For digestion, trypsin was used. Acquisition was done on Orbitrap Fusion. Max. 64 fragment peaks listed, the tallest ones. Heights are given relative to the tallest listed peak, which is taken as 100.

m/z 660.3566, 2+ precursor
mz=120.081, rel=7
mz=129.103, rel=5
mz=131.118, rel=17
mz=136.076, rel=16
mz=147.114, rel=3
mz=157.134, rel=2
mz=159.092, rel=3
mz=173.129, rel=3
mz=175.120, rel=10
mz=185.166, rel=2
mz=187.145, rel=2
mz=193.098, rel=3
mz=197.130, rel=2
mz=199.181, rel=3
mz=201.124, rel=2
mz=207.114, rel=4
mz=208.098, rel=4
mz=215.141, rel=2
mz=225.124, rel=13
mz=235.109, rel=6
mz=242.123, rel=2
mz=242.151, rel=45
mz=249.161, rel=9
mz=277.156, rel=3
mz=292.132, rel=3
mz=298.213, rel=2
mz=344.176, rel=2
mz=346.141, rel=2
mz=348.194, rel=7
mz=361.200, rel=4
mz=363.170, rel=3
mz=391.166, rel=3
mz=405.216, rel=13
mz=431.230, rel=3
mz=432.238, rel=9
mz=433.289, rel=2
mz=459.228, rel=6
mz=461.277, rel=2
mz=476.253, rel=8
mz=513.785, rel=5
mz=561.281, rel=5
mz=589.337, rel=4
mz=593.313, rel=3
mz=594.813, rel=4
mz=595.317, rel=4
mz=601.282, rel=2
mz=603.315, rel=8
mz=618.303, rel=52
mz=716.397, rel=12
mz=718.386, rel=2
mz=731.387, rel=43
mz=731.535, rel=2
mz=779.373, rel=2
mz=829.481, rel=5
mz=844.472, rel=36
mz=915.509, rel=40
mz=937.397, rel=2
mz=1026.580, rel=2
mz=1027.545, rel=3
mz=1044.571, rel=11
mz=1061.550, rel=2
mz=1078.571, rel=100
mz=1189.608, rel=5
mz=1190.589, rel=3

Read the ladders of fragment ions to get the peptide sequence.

The precursor ion (m/z 660.3566, charge 2+) has a neutral mass of 1318.699 Da.

y series, C-terminal residue first, counted from water plus a proton (19.018):
y1 175.120: +156.102 = R
y2 361.200: +186.080 = W
y3 432.238: +71.038 = A
y4 561.281: +129.043 = E
y5 618.303: +57.022 = G
y6 731.387: +113.084 = L/I
y7 844.472: +113.085 = L/I
y8 915.509: +71.037 = A
y9 1078.571: +163.062 = Y
Intact peptide (MH+) less the final y ion: 241.13 = perhaps L/I + Q (order unknown)

b ions: N-terminus first, starting mass one proton (1.007):
b2 242.151: +241.144 = perhaps L/I + Q (order unknown)
b3 405.216: +163.065 = Y
b4 476.253: +71.037 = A
b5 589.337: +113.084 = L/I

Reading, N- to C-terminus: [gap 241.144]YALLGEAWR (unresolved stretches are given as masses). Read L as L or I.

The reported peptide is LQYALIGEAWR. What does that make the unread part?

Gap 241.144 -> LQ (241.143)
Its calculated mass is 1318.703 Da, and the precursor gives 1318.699.

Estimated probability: 99%
Assigned peaks: {"y1": 175.120, "y2": 361.200, "y3": 432.238, "y4": 561.281, "y5": 618.303, "y6": 731.387, "y7": 844.472, "y8": 915.509, "y9": 1078.571, "b2": 242.151, "b3": 405.216, "b4": 476.253, "b5": 589.337, "y2-NH3": 344.176, "y9-NH3": 1061.550, "y10-NH3": 1189.608, "y10-H2O 2+": 594.813, "b2-NH3": 225.124, "b4-NH3": 459.228, "internal-YA-CO": 207.114, "internal-YA": 235.109, "internal-QY": 292.132, "internal-ALI": 298.213, "internal-YAL": 348.194, "internal-QYA": 363.170, "internal-YALI": 461.277, "Y immonium": 136.076, "W immonium": 159.092, "y10-H2O 2+ 13C": 595.317}